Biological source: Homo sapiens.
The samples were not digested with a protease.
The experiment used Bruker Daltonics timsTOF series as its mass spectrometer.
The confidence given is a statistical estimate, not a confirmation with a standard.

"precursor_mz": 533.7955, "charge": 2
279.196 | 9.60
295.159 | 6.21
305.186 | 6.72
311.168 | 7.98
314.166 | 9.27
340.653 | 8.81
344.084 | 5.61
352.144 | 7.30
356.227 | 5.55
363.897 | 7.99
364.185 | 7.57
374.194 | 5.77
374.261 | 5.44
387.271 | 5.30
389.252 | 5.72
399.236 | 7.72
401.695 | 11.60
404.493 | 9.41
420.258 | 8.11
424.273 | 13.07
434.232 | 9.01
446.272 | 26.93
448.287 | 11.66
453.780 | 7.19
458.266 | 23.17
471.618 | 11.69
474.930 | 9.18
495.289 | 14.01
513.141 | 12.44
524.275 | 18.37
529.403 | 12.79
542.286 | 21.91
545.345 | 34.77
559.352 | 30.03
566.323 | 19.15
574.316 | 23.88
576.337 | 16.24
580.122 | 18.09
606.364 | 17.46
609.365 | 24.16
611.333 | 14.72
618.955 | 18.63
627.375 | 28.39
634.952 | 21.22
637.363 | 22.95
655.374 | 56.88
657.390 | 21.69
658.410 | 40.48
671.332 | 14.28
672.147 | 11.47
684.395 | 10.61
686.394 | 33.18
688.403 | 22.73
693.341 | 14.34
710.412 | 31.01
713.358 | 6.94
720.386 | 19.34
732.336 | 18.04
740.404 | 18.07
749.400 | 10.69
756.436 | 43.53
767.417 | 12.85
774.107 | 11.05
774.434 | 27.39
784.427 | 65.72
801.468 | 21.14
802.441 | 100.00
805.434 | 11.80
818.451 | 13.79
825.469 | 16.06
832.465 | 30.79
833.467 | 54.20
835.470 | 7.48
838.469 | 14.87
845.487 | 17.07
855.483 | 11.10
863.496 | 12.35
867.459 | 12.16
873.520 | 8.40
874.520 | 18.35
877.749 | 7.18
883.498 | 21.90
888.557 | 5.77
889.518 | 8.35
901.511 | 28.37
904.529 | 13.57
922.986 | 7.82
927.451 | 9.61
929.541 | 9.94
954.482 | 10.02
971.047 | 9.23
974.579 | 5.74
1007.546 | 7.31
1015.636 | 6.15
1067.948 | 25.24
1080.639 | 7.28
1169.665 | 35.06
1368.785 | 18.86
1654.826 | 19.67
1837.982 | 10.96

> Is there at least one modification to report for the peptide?
No reportable modification.

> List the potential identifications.
ENIKGIFVF (99%)

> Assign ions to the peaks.
mz,ion
356.227,internal-NIK
446.272,internal-KGIF
524.275,b(5)-H2O
542.286,b(5)
627.375,a(6)
637.363,b(6)-H2O
655.374,b(6)
710.412,y(6)
784.427,b(7)-H2O
802.441,b(7)
873.520,a(8)
883.498,b(8)-H2O
901.511,b(8)